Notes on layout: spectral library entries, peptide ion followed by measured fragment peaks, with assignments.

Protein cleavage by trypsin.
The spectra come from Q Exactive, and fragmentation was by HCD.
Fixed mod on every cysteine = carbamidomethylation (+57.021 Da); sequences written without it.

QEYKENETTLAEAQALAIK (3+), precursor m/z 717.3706
x:101.07 | rel_int:106 | ion:a1
x:102.06 | rel_int:215 | ion:immonium E
x:129.10 | rel_int:212 | ion:y1-H2O
x:130.09 | rel_int:125 | ion:y1-NH3
x:136.08 | rel_int:266 | ion:immonium Y
x:147.11 | rel_int:281 | ion:y1
x:157.13 | rel_int:130 | ion:internal-LA-CO
x:173.09 | rel_int:74 | ion:internal-AE-CO
x:178.05 | rel_int:83
x:185.09 | rel_int:107
x:185.13 | rel_int:176 | ion:internal-LA
x:187.14 | rel_int:178
x:195.08 | rel_int:112
x:200.10 | rel_int:95 | ion:internal-AQ
x:201.09 | rel_int:168 | ion:internal-AE
x:213.09 | rel_int:106
x:230.11 | rel_int:108 | ion:a2
x:240.10 | rel_int:99 | ion:b2-H2O
x:241.08 | rel_int:106 | ion:b2-NH3
x:244.09 | rel_int:95 | ion:internal-EN
x:258.11 | rel_int:133 | ion:b2
x:260.20 | rel_int:178 | ion:y2
x:271.14 | rel_int:86 | ion:internal-AQA
x:311.14 | rel_int:76
x:331.23 | rel_int:301 | ion:y3
x:367.20 | rel_int:81
x:382.17 | rel_int:81
x:384.23 | rel_int:92 | ion:internal-AQAL
x:400.18 | rel_int:118 | ion:internal-AEAQ
x:403.16 | rel_int:76 | ion:b3-H2O
x:444.32 | rel_int:193 | ion:y4
x:455.26 | rel_int:113
x:471.22 | rel_int:82
x:493.71 | rel_int:94
x:494.21 | rel_int:134
x:502.72 | rel_int:88 | ion:b8-H2O++
x:513.27 | rel_int:89
x:515.36 | rel_int:234 | ion:y5
x:526.72 | rel_int:95
x:535.23 | rel_int:127
x:535.73 | rel_int:250
x:544.24 | rel_int:222
x:544.73 | rel_int:329
x:553.24 | rel_int:219 | ion:b9-H2O++
x:584.31 | rel_int:190
x:626.39 | rel_int:124 | ion:y6-NH3
x:643.41 | rel_int:253 | ion:y6
x:655.34 | rel_int:143
x:661.28 | rel_int:76 | ion:b5-NH3
x:697.39 | rel_int:80
x:714.45 | rel_int:521 | ion:y7
x:768.43 | rel_int:80
x:775.33 | rel_int:112 | ion:b6-NH3
x:843.50 | rel_int:652 | ion:y8
x:904.37 | rel_int:111 | ion:b7-NH3
x:914.53 | rel_int:999 | ion:y9
x:987.41 | rel_int:82
x:1027.62 | rel_int:248 | ion:y10
x:1028.61 | rel_int:133
x:1088.45 | rel_int:138
x:1105.48 | rel_int:131 | ion:b9-H2O
x:1123.48 | rel_int:75 | ion:b9
x:1128.67 | rel_int:114 | ion:y11
x:1129.66 | rel_int:86
Confidence: 0.99

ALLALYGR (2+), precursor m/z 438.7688
x:100.95 | rel_int:35
x:107.05 | rel_int:77
x:115.02 | rel_int:55
x:120.08 | rel_int:156
x:129.10 | rel_int:44
x:132.10 | rel_int:47
x:135.08 | rel_int:47
x:136.08 | rel_int:196 | ion:immonium Y
x:157.13 | rel_int:553 | ion:a2
x:158.09 | rel_int:41 | ion:y1-NH3
x:160.04 | rel_int:102
x:163.11 | rel_int:210
x:175.12 | rel_int:108 | ion:y1
x:178.05 | rel_int:91
x:183.15 | rel_int:38
x:184.07 | rel_int:43
x:185.13 | rel_int:321 | ion:b2
x:193.00 | rel_int:166
x:199.18 | rel_int:44
x:210.03 | rel_int:233
x:211.01 | rel_int:999
x:211.03 | rel_int:52
x:211.14 | rel_int:46
x:212.10 | rel_int:95
x:227.00 | rel_int:154
x:246.08 | rel_int:79
x:253.19 | rel_int:45
x:298.14 | rel_int:47
x:298.21 | rel_int:109 | ion:b3
x:326.21 | rel_int:50
x:334.25 | rel_int:43
x:369.25 | rel_int:40 | ion:b4
x:378.18 | rel_int:64 | ion:y3-NH3
x:395.20 | rel_int:112 | ion:y3
x:508.29 | rel_int:274 | ion:y4
x:549.31 | rel_int:42
x:579.32 | rel_int:564 | ion:y5
x:692.41 | rel_int:473 | ion:y6
Confidence: 0.99

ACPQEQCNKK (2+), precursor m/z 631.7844
x:115.09 | rel_int:207
x:126.06 | rel_int:17
x:129.10 | rel_int:267 | ion:y1-H2O
x:130.09 | rel_int:43 | ion:y1-NH3
x:133.04 | rel_int:30 | ion:immonium C(cam)
x:147.11 | rel_int:77 | ion:y1
x:170.03 | rel_int:18
x:198.02 | rel_int:20
x:198.12 | rel_int:50 | ion:internal-PQ-CO
x:204.08 | rel_int:237 | ion:a2
x:209.09 | rel_int:17
x:215.05 | rel_int:251
x:226.12 | rel_int:213 | ion:internal-PQ
x:232.07 | rel_int:310 | ion:b2
x:240.13 | rel_int:19
x:243.14 | rel_int:19 | ion:internal-NK
x:244.17 | rel_int:41
x:258.11 | rel_int:21
x:258.15 | rel_int:21
x:272.17 | rel_int:33
x:275.21 | rel_int:28 | ion:y2
x:276.16 | rel_int:36
x:355.16 | rel_int:74 | ion:internal-PQE
x:386.15 | rel_int:28
x:389.25 | rel_int:35 | ion:y3
x:403.18 | rel_int:23 | ion:internal-CNK
x:404.25 | rel_int:40
x:452.20 | rel_int:26
x:458.72 | rel_int:35 | ion:y7-H2O++
x:459.21 | rel_int:51 | ion:y7-NH3++
x:467.72 | rel_int:24 | ion:y7++
x:468.24 | rel_int:25
x:470.74 | rel_int:16
x:483.22 | rel_int:57
x:486.26 | rel_int:74
x:498.73 | rel_int:95
x:500.25 | rel_int:16
x:507.24 | rel_int:48 | ion:y8-H2O++
x:507.74 | rel_int:72 | ion:y8-NH3++
x:516.25 | rel_int:903 | ion:y8++
x:517.34 | rel_int:54
x:549.28 | rel_int:93 | ion:y4
x:587.76 | rel_int:32 | ion:y9-NH3++
x:596.27 | rel_int:98 | ion:y9++
x:625.23 | rel_int:15
x:643.25 | rel_int:46 | ion:internal-PQEQC
x:659.33 | rel_int:23
x:660.31 | rel_int:41
x:677.34 | rel_int:79 | ion:y5
x:757.29 | rel_int:46 | ion:internal-PQEQCN
x:788.36 | rel_int:36
x:789.36 | rel_int:42 | ion:y6-NH3
x:806.38 | rel_int:233 | ion:y6
x:868.37 | rel_int:19
x:885.39 | rel_int:133
x:903.40 | rel_int:48
x:916.42 | rel_int:25 | ion:y7-H2O
x:917.42 | rel_int:81 | ion:y7-NH3
x:934.44 | rel_int:115 | ion:y7
x:996.45 | rel_int:29
x:1013.47 | rel_int:46
x:1014.47 | rel_int:104 | ion:y8-NH3
x:1031.49 | rel_int:999 | ion:y8
x:1032.26 | rel_int:24
Confidence: 0.99